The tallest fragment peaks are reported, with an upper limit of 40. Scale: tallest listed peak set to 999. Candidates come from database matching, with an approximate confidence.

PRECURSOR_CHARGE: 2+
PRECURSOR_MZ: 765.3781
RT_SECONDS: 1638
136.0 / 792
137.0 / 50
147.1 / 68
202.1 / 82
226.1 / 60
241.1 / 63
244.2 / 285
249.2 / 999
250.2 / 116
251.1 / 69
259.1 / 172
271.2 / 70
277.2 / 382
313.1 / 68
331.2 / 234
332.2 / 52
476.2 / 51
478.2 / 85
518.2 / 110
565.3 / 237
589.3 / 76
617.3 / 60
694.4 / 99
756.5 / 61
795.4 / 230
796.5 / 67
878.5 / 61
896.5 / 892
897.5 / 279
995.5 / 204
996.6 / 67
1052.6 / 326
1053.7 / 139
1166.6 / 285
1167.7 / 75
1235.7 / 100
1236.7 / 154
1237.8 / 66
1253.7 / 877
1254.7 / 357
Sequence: LYSNGVTTESFSPK
How sure: 99%
Other contenders: none in contention
Modified residues: none | Formula: C68H104N16O24 | Calculated monoisotopic mass: 1528.7409 Da | Matched intensity: 93% | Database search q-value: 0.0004 | Species: Ruminiclostridium cellulolyticum | Neutral mass: 1528.742 Da | Stretches of unproven order: L1-Y2, S10-F11
Explained peaks: a2 at 249.2, y8 at 896.5, y12 at 1253.7, Imm-Y at 136.0, b2 at 277.2, y12 isotope at 1254.7, y10 at 1052.6, y2 at 244.2, y11 at 1166.6, y8 isotope at 897.5, y5 at 565.3, y3 at 331.2, y7 at 795.4, y9 at 995.5, b2-H2O at 259.1, y12-NH3 at 1236.7, y10 isotope at 1053.7, b5-NH3 at 518.2, y12-H2O at 1235.7, y6 at 694.4, b4 or y4 at 478.2, y11 isotope at 1167.7, y1 at 147.1, y3-H2O at 313.1, y9 isotope at 996.6, y7 isotope at 796.5, y12-NH3 isotope at 1237.8, y8-H2O at 878.5, precursor-H2O++ at 756.5, b6-NH3 at 617.3, y2-H2O at 226.1

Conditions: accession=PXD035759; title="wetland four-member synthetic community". Sample conditions: organism: Ruminiclostridium cellulolyticum + Desulfovibrio vulgaris + Methanospirillum hungatei + Methanosaeta concilii; strain: H10 + Hildenborough + JF-1 + GP6; material: cells (quad-culture cell pellet); medium: modified VM medium with 10 g/L cellulose. Peptides were produced with trypsin as the protease. These are HCD spectra acquired on LTQ Orbitrap Elite. MS2 resolution: low (0.5 m/z tolerance).